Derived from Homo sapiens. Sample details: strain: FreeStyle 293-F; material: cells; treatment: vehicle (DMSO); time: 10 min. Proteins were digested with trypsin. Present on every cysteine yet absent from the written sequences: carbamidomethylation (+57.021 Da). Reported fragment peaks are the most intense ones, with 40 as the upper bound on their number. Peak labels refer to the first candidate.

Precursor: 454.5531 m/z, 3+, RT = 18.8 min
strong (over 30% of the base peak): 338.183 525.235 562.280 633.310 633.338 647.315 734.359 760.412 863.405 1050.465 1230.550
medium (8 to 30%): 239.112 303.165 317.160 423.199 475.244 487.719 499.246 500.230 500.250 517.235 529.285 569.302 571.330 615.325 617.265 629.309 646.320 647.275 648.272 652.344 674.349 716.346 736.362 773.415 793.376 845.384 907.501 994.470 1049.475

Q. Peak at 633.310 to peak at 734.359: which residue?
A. Here the gap is 101.049, a match for threonine (T) with its residue mass of 101.048.

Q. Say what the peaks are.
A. 338.18 y2, 475.24 y3, 562.28 y4, 633.31 y5, 317.16 y5(2+), 734.36 y6, 863.41 y7, 1049.48 y9, 525.24 y9(2+), 499.25 b5, 716.35 y6-18, 845.38 y7-18, 423.20 y7-18(2+), 487.72 y8-18(2+), 1230.55 y11-18

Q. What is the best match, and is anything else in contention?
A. LQAGEETASHYR [near certain]

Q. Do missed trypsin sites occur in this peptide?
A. None present.